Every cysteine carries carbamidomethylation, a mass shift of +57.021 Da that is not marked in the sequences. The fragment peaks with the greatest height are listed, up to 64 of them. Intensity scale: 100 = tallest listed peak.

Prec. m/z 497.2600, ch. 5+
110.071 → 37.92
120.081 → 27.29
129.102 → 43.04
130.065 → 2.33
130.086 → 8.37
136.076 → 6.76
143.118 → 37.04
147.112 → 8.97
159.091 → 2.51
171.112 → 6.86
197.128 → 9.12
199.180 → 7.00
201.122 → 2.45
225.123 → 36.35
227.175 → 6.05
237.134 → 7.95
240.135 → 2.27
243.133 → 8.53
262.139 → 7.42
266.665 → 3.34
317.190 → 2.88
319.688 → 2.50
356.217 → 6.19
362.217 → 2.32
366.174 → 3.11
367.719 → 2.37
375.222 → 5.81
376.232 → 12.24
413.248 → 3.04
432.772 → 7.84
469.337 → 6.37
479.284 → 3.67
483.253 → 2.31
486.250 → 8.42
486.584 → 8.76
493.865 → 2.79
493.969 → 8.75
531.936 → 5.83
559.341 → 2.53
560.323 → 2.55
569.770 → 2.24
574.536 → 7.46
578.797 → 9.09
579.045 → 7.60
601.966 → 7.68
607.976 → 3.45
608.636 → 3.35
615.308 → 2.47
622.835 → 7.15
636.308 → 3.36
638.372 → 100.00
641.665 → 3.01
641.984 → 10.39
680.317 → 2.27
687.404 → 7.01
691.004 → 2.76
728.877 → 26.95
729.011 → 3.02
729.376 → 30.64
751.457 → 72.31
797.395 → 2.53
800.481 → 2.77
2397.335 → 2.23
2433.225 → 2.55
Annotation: y1 = 147.11 | y2 = 262.14 | y3 = 375.22 | y5 = 559.34 | y6 = 687.40 | y7 = 800.48 | y11²⁺ = 622.84 | y13²⁺ = 728.88 | y13³⁺ = 486.25 | y14²⁺ = 797.40 | y14³⁺ = 531.94 | y16³⁺ = 607.98 | y17³⁺ = 641.67 | b2 = 171.11 | b4 = 413.25 | b5 = 560.32 | b17³⁺ = 641.98 | y1-H2O = 129.10 | y1-NH3 = 130.09 | a2 = 143.12 | internal-EVH = 366.17 | immonium H = 110.07 | immonium F = 120.08 | immonium Y = 136.08 | y13³⁺ M+1 = 486.58 | y13²⁺ M+1 = 729.38
Possible sequences:
1. AVKNFTEVHPDYGSHIQALLDK, confident, 99%
PTMs: none
Calculated monoisotopic mass: 2481.2652 Da
Explained intensity: 46%
From protein: Catalase (CAT, P04040)
Location: 478-499
Protein's organism: Homo sapiens
Neutral mass: 2481.264 Da
Residues the ladder does not order: A1-V2, K3-N4, E7-V8, P10-D11, Y12-H15, A18-L19

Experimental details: The sample analysed here came from Homo sapiens. Conditions of this sample: clinical group: acute myeloid leukemia; method: Q Exactive LC-MS/MS. The protein sample was treated with trypsin for digestion. Dissociation method: HCD.